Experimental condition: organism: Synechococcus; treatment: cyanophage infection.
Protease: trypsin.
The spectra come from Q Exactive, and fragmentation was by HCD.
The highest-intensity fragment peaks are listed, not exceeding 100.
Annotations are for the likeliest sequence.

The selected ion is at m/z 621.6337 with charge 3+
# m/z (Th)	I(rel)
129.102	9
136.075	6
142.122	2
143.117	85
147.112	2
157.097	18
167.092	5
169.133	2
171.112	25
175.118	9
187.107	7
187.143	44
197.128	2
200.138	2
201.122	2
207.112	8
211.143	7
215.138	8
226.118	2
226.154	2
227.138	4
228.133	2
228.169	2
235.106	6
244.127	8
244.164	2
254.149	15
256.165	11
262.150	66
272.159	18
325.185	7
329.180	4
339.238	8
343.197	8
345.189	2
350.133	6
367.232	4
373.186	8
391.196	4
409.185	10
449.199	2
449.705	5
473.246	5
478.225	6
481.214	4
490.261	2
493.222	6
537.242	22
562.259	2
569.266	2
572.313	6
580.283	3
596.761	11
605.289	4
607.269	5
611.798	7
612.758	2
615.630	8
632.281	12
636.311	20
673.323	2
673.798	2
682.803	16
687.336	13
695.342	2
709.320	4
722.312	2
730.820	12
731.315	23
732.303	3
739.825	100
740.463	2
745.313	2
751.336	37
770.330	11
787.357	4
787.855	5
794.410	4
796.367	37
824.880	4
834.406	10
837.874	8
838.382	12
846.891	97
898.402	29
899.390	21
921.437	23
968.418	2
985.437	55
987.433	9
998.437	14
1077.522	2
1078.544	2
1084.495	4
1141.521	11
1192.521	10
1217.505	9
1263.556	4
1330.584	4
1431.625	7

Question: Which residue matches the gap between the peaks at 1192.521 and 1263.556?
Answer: The gap comes to 71.035. The residue that fits is alanine (A), residue mass 71.037.

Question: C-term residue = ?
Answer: Arginine (R)

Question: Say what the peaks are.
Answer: 175.118 = y1 +R | 262.150 = y2 +S | 478.225 = y4 +TD | 607.269 = y5 +E | 770.330 = y6 +Y | 998.437 = y8 +VE | 1192.521 = y9 +H(+57.02) | 596.761 = y9 2+ | 1263.556 = y10 +A | 632.281 = y10 2+ | 682.803 = y11 2+ +T | 739.825 = y12 2+ +N | 796.367 = y13 2+ +I | 846.891 = y14 2+ +T | 171.112 = b2 +GI | 272.159 = b3 +T | 673.798 = y11-H2O 2+ | 730.820 = y12-H2O 2+ | 731.315 = y12-NH3 2+ | 787.357 = y13-H2O 2+ | 787.855 = y13-NH3 2+ | 838.382 = y14-NH3 2+ | 254.149 = b3-H2O | 367.232 = b4-H2O | 143.117 = a2 | 244.164 = a3 | 615.630 = precursor-H2O 3+ | 187.143 = IT-CO internal | 197.128 = IT-H2O internal | 200.138 = IN-CO internal | 215.138 = IT internal | 228.133 = IN internal | 329.180 = TIN internal | 481.214 = NTAH(+57.02) internal | 136.075 = immonium Y

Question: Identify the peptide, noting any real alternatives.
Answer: GITINTAH(+57.02)VEYETDSR [90%]

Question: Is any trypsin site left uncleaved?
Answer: No missed cleavages.

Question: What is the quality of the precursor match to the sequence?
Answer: With a calculated m/z of 621.6341, the error comes to -0.7 ppm.